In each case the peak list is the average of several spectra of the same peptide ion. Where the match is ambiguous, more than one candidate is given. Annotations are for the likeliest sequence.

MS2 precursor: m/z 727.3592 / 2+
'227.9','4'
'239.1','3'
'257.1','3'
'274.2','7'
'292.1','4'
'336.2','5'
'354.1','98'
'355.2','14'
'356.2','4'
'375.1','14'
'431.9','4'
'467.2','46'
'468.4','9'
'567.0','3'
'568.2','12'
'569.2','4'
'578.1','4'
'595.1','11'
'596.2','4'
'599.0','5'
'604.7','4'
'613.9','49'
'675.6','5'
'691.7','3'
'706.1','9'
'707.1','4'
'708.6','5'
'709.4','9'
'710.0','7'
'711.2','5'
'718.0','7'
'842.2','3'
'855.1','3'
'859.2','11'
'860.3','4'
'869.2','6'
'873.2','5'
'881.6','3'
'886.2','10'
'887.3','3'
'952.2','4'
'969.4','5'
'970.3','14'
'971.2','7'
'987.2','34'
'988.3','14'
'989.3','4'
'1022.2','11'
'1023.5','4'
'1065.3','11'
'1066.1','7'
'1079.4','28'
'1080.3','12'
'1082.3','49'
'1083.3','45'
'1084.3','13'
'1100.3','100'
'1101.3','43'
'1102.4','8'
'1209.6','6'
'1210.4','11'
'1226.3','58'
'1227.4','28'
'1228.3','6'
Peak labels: b(2) 227.9, y(2) 257.1, y(3) 354.1, y(3) iso1 355.2, b(3) 375.1, b(4) 431.9, y(4) 467.2, y(4) iso1 468.4, a(5) 567.0, y(5) 568.2, y(5) iso1 569.2, b(5)-17 578.1, b(5) 595.1, b(5) iso1 596.2, y(10)^2 613.9, b(6)-17 706.1, b(6)-17 iso1 707.1, y(7)-17 842.2, y(7) 859.2, y(7) iso1 860.3, b(7)-17 869.2, b(7) 886.2, b(7) iso1 887.3, b(8)-18 969.4, b(8)-17 970.3, b(8)-17 iso1 971.2, b(8) 987.2, b(8) iso1 988.3, y(8) 1022.2, y(9) 1079.4, y(9) iso1 1080.3, b(9)-18 1082.3, b(9) 1100.3, b(9) iso1 1101.3, y(10) 1226.3, y(10) iso1 1227.4
Call: NIFGYQYTIPTH (high)
Modified residues: none
Formula: C69H96N16O19
Calculated mass: 1452.7038 Da
Bond coverage: 8 of 11
Source protein: Tryptophanase (tnaA, P0A853)
Position in protein: 89-100

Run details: Sample source (organism): Escherichia coli. Tandem mass spectra were obtained by CID. Fragment m/z values are accurate only to about 0.5.